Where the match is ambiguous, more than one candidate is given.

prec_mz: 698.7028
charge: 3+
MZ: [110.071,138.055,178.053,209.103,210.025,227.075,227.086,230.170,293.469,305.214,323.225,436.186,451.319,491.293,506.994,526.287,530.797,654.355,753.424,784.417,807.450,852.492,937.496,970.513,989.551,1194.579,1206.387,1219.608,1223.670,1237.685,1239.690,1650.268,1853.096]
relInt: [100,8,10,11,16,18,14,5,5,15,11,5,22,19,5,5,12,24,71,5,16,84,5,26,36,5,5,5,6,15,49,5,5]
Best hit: (tmtpro)-WYVVHAYSGM(ox)EK(tmtpro) (confidence 99%)
Monoisotopic mass: 2093.0901 Da
Error: -1.7 ppm
Measured neutral mass: 2093.087 Da
Peak labels: 451.32 -> y1+ | 784.42 -> y4+ | 491.29 -> b1+ | 654.36 -> b2+ | 753.42 -> b3+ | 852.49 -> b4+ | 989.55 -> b5+ | 530.80 -> b6++ | 807.45 -> y5-CH4SO+ | 970.51 -> y6-CH4SO+ | 209.10 -> int(HA) | 110.07 -> immonium H | 305.21 -> whole tag

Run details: The digest was prepared with trypsin. Instrument of acquisition: Orbitrap Exploris 480. Note that fragments of known charge are reported as if singly charged.